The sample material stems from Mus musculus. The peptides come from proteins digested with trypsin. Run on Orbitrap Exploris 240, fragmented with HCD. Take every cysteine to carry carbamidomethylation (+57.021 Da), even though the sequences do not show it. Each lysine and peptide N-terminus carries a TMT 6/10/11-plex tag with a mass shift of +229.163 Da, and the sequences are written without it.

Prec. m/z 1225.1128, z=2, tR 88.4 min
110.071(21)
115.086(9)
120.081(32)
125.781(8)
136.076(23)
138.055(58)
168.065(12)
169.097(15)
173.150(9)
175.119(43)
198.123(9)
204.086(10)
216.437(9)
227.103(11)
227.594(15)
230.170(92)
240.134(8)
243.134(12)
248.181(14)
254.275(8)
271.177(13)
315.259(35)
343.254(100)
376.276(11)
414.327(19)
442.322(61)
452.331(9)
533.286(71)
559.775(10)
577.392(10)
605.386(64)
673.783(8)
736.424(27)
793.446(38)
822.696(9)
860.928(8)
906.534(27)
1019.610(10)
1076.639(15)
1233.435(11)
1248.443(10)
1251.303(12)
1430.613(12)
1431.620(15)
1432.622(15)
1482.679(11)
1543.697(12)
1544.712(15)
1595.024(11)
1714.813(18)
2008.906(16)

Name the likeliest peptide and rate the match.
  LVYMGLLGYCTGLMDNMLR: fairly confident

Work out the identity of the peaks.
Y immonium 136.076; y1 175.119; cleaved tag 230.170; y2-NH3 271.177; a1 315.259; b1 343.254; a2 414.327; b2 442.322; y4 533.286; a3 577.392; b3 605.386; b4 736.424; b5 793.446; b6 906.534; b7 1019.610; b8 1076.639; y12 1430.613; y12 isotope 1431.620; y12 2nd isotope 1432.622; y13 1543.697; y13 isotope 1544.712